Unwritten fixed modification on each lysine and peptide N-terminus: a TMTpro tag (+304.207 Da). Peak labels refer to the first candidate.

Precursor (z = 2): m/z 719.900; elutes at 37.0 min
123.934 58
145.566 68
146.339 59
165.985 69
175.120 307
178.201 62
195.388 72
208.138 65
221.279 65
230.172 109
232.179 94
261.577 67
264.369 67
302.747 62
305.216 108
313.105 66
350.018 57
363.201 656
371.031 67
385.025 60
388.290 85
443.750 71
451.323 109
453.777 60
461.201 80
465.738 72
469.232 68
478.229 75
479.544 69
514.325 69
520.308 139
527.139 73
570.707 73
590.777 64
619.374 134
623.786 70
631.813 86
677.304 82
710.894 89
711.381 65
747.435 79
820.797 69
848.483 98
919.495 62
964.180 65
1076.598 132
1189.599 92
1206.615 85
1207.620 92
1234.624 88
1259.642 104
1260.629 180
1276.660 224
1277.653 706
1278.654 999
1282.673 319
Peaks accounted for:
175.120 y1
363.201 y3
478.229 y4
919.495 y8
520.308 b2
619.374 b3
747.435 b4
848.483 b5
1076.598 b7
461.201 y4-NH3
710.894 p-H2O^2
711.381 p-NH3^2
305.216 intact tag
Peptide call: SQVQTIDTSR
P(correct): 99%
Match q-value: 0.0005; Organism: Mus musculus; Measured neutral mass: 1437.785 Da; Order taken from the database: S1-Q2, T8-S9

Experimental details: The material is from Mus musculus. The sample: run type: fraction series; material: hippocampus; fraction: 27. Digestion was done with trypsin. Instrument used: Orbitrap Exploris 480. Fragmentation used: HCD.